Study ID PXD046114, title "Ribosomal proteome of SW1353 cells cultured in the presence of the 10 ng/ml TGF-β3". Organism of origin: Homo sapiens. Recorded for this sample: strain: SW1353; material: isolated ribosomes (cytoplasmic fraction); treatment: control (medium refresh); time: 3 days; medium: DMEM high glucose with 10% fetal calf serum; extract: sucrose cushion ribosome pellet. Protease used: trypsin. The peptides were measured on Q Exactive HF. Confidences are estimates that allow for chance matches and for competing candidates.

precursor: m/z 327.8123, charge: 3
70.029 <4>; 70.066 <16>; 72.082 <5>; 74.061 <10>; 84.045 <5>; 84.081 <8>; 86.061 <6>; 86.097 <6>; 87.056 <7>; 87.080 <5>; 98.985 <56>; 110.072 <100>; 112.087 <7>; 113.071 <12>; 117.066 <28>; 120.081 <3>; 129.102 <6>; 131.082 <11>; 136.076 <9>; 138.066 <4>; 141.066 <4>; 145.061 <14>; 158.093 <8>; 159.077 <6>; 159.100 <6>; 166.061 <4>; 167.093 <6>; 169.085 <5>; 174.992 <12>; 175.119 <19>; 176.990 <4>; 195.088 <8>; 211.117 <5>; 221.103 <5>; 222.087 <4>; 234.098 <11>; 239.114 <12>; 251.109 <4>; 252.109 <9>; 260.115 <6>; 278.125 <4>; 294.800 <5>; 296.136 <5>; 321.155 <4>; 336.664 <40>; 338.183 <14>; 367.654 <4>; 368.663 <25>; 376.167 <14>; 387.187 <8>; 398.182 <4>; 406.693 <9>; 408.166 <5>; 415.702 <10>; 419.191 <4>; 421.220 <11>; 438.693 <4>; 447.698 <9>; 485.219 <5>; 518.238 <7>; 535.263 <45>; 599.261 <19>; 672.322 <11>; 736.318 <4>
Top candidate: SGTHNM[Oxidation]YR
Conf.: 99%
Error: +1.7 ppm; Explained intensity: 58%; From protein: Large ribosomal subunit protein eL20 (RPL18A, Q02543); Location: 88-95; Measured neutral mass: 980.415 Da; Order not fixed by the main ion series: none
Peak assignments: {"74.06": "imm(T)", "87.06": "imm(N)", "110.07": "imm(H)", "112.09": "imm(R-NH3)", "117.07": "a2", "136.08": "imm(Y)", "145.06": "b2", "158.09": "y1-NH3", "175.12": "y1", "278.13": "int GTH-H2O", "296.14": "int GTH", "321.16": "y2-NH3", "336.66": "y5-CH4SO^2", "338.18": "y2", "368.66": "y5^2", "387.19": "y6-CH4SO^2", "415.70": "y7-CH4SO^2", "419.19": "y6^2", "421.22": "y3-CH4SO", "438.69": "y7-H2O^2", "447.70": "y7^2", "485.22": "y3", "535.26": "y4-CH4SO", "599.26": "y4", "672.32": "y5-CH4SO", "736.32": "y5"}